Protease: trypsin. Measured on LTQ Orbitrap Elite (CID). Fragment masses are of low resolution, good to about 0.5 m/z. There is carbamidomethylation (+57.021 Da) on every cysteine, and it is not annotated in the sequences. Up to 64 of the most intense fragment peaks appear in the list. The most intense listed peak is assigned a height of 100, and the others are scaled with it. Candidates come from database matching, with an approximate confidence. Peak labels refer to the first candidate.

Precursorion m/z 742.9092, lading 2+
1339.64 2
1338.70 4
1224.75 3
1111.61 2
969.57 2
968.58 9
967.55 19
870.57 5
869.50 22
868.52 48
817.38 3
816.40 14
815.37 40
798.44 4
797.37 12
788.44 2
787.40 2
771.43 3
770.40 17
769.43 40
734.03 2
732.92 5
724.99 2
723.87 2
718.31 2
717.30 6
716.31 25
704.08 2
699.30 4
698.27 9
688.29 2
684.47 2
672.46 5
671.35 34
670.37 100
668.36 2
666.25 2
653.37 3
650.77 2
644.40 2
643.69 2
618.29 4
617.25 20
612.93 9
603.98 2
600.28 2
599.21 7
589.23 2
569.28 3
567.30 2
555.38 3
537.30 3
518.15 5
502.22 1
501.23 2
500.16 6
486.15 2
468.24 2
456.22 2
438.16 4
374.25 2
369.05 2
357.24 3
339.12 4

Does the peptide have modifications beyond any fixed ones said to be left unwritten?
Yes, modified as follows: acetylation on K4 and acetylation on K12.

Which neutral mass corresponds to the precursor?
That works out to 1483.804 Da: (m/z − 1.00728) × 2.

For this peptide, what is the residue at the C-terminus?
Lysine [K].

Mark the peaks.
  670.37 y6
  868.52 y8
  769.43 y7
  815.37 b7
  671.35 y6 iso1
  716.31 b6
  869.50 y8 iso1
  617.25 b5
  967.55 y9
  770.40 y7 iso1
  816.40 b7 iso1
  797.37 b7-H2O
  612.93 y11++
  968.58 y9 iso1
  698.27 b6-H2O
  599.21 b5-H2O
  717.30 b6 iso1
  500.16 b4-H2O
  518.15 b4
  1338.70 b12
  618.29 b5 iso1
  569.28 y10++
  653.37 y6-NH3
  357.24 y3-NH3
  1224.75 y11
  555.38 y5-H2O
  1111.61 b10
  1339.64 b12 iso1
  589.23 a5
  374.25 y3
  668.36 y12-H2O++
  787.40 a7

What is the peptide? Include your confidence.
MESK(+42.01)VVVPAQGK(+42.01)K (very high)

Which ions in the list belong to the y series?
y3, y6, y7, y8, y9, y10 and y11.